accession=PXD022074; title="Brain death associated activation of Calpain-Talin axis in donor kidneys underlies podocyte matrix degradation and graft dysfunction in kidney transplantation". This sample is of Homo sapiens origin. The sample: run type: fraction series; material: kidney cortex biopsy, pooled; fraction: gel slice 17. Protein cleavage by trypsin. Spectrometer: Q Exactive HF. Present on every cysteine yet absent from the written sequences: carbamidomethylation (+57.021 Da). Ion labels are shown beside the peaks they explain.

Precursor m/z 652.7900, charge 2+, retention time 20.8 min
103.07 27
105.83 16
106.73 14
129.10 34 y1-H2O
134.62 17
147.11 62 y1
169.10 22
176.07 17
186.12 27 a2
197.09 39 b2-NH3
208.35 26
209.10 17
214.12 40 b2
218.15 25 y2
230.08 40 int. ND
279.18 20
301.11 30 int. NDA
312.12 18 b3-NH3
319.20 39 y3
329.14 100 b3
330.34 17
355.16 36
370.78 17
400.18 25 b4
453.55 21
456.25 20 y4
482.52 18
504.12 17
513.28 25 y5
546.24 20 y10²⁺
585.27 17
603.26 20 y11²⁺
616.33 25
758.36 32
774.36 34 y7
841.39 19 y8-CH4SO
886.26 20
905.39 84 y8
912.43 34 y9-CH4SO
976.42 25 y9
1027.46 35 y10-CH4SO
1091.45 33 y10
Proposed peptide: VNDAMNM(ox)GHTAK (0.55); VNDAM(ox)NMGHTAK (0.45)
The site of the modification is ambiguous.
Source protein: Ubiquinone biosynthesis protein COQ9, mitochondrial (COQ9, O75208)
Residues: 277-288
Taxon: Homo sapiens
Measured neutral mass: 1303.565 Da